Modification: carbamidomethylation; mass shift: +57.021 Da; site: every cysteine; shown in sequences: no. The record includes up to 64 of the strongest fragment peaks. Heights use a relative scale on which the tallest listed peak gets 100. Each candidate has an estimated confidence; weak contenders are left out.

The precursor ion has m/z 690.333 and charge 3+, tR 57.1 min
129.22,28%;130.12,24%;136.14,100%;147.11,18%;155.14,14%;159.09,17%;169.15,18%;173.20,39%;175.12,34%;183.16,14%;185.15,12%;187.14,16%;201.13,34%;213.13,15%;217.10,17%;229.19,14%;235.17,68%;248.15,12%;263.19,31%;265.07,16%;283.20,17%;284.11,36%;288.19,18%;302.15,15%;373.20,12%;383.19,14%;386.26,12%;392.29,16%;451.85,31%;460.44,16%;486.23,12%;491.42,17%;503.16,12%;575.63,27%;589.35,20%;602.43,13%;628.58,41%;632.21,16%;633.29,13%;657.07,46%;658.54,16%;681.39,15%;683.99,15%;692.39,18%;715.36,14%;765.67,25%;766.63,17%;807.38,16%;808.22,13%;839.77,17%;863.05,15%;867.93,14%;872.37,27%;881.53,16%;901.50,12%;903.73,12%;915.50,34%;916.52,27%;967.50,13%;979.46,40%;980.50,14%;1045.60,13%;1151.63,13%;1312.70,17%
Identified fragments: Y immonium = 136.14, a2 = 235.17, y12 2+ = 657.07, y11 2+ = 628.58, b2 = 263.19, y1-H2O = 129.22, y1 = 147.11, W immonium = 159.09, y15 2+ = 839.77, y12 = 1312.70, b3 = 392.29, y3-NH3 or y5 2+ = 302.15, y9 = 1045.60, y5 = 602.43, y2 = 248.15
Proposed peptide: VYEM[+15.9949]SMGPLEASRPWATK
Est. probability: 0.80
Other candidates: VYEMSM[+15.9949]GPLEASRPWATK 0.15
Too few site-determining ions to place the modification firmly.
Protein match: Leucine--tRNA ligase (leuS, A0R7H5) | Taxon: Mycolicibacterium smegmatis | Measured neutral mass: 2067.977 Da

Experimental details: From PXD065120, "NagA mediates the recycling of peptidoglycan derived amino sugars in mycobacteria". Source organism: Mycolicibacterium smegmatis. Recorded for this sample: material: whole cells; medium: Middlebrook 7H9; time: mid-exponential phase (OD600 0.8); genotype: wild type. The digesting enzyme was trypsin. Note that the instrument was Orbitrap Fusion. Fragment tolerance: 0.5 m/z.